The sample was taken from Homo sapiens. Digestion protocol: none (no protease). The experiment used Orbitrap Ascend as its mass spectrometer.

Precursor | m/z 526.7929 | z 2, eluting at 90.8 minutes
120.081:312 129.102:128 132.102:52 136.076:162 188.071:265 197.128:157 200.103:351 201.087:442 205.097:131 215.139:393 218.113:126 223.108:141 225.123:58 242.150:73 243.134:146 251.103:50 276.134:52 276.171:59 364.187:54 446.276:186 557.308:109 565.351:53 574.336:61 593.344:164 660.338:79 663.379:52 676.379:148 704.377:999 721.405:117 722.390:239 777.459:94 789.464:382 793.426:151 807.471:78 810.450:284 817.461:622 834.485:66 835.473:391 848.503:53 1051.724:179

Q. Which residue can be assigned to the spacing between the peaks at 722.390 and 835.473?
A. A difference of 113.083 is observed; it matches leucine or isoleucine (L/I), residue mass 113.084.

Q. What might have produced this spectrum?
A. ELFKGFIQA, probability 0.98

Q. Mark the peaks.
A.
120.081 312 Imm-F
129.102 128 n/a
132.102 52 n/a
136.076 162 n/a
188.071 265 n/a
197.128 157 n/a
200.103 351 y2-18
201.087 442 y2-17
205.097 131 int GF
215.139 393 a2
218.113 126 y2
223.108 141 n/a
225.123 58 b2-18
242.150 73 int IQ
243.134 146 b2
251.103 50 n/a
276.134 52 n/a
276.171 59 int FK
364.187 54 n/a
446.276 186 int LFKG
557.308 109 b5-18
565.351 53 n/a
574.336 61 n/a
593.344 164 n/a
660.338 79 n/a
663.379 52 y6
676.379 148 n/a
704.377 999 b6-18
721.405 117 n/a
722.390 239 b6
777.459 94 n/a
789.464 382 n/a
793.426 151 y7-17
807.471 78 a7
810.450 284 y7
817.461 622 b7-18
834.485 66 n/a
835.473 391 b7
848.503 53 n/a
1051.724 179 n/a

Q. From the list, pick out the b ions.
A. b2, b6 and b7.

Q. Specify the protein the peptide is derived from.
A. Zinc finger ZZ-type and EF-hand domain-containing protein 1 (ZZEF1, O43149), residues 1309 to 1317.

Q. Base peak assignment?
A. That peak, m/z 704.377, is b6-18: the first 6 residues (ELFKGF), charge 1+ after loss of water.